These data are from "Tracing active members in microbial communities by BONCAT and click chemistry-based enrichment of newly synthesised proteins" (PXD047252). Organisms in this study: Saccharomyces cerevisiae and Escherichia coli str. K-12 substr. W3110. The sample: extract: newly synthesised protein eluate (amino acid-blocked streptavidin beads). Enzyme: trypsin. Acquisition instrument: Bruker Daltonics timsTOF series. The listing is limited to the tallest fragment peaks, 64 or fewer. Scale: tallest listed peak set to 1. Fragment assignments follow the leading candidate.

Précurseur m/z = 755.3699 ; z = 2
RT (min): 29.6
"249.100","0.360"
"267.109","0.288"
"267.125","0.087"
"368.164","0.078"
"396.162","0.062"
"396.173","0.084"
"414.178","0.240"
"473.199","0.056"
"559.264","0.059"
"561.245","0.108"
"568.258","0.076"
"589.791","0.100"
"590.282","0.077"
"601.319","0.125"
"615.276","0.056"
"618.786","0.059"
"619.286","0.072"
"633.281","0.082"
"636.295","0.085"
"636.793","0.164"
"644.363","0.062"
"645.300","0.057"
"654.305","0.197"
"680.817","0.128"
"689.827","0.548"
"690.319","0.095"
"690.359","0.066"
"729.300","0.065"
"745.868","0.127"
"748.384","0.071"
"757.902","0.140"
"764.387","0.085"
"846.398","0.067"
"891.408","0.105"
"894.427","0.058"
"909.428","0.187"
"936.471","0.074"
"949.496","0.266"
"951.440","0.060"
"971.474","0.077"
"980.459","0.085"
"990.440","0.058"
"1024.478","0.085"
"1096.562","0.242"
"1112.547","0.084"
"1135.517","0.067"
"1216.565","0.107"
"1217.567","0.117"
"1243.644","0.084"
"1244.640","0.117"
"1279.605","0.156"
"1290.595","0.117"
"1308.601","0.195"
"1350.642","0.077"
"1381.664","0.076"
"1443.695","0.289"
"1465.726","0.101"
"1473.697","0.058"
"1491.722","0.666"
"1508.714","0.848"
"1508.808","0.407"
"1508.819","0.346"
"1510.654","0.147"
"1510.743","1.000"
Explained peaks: 601.319 y6, 764.387 y7, 949.496 y9, 1096.562 y10, 1243.644 y11, 267.109 b2, 414.178 b3, 561.245 b4, 909.428 b7, 1135.517 b9, 568.258 b9^2, 618.786 b10^2, 654.305 b11^2, 689.827 b12^2, 249.100 b2-H2O, 396.162 b3-H2O, 891.408 b7-H2O, 559.264 b9-H2O^2, 1290.595 b11-NH3, 645.300 b11-H2O^2, 680.817 b12-H2O^2, 619.286 b10^2+i, 1244.640 y11+i
Rank 1: EHFFGKYPETAAL [0.99]
Modifications: none
Cleavages seen: 9 of 12
Organism: Escherichia coli
Order taken from the database: E1-H2, G5-K6, P8-E9